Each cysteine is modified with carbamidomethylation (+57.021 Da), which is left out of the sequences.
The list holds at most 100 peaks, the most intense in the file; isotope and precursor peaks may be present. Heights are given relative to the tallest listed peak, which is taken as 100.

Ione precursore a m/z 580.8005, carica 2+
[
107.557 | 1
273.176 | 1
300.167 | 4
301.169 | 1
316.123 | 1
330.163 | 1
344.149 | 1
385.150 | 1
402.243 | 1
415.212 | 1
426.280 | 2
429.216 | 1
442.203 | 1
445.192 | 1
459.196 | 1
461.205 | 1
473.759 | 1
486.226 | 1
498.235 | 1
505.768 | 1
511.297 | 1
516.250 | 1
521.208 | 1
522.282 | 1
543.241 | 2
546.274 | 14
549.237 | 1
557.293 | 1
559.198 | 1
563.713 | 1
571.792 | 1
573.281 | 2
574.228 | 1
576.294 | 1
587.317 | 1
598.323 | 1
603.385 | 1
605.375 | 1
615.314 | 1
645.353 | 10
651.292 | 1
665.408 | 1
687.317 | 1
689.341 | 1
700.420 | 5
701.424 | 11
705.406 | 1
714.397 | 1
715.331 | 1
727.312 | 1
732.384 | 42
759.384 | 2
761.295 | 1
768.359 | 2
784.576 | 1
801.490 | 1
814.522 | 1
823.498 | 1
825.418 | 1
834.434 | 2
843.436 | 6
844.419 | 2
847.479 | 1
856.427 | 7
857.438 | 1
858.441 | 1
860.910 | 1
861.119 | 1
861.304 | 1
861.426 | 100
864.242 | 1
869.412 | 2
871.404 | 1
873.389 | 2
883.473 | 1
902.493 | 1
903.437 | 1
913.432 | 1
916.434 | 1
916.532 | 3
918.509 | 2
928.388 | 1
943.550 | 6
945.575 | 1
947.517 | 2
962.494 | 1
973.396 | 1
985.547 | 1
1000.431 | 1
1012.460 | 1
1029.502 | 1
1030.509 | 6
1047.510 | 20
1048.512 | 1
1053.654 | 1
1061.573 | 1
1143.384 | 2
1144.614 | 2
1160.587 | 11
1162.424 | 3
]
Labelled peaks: 645.35 y(5), 732.38 y(6) +S, 861.43 y(7) +E, 1047.51 y(8) +W, 300.17 b(2) +LW, 429.22 b(3) +E, 516.25 b(4) +S, 615.31 b(5) +V, 873.39 b(7) +EE, 843.44 y(7)-H2O, 844.42 y(7)-NH3, 1029.50 y(8)-H2O, 498.24 b(4)-H2O, 587.32 a(5), 571.79 precursor-H2O++, 1160.59 precursor, 445.19 ESVE internal, 301.17 b(2) isotope, 1048.51 y(8) isotope
Rank 1: LWESVEELR
Match probability: 99%
Could also be: nothing close
Mods: none
Calculated monoisotopic mass: 1159.5873 Da
Mass error: -0.8 ppm
Protein's organism: Periconia digitata
Precursor neutral mass: 1159.586 Da
Order not shown by the fragments: L8-R9

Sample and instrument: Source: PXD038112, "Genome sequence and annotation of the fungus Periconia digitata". The sample originates from Periconia digitata. Sample conditions: strain: Y3 (CNCM I-4278); material: mycelium. enzyme=trypsin. Measured on timsTOF Pro.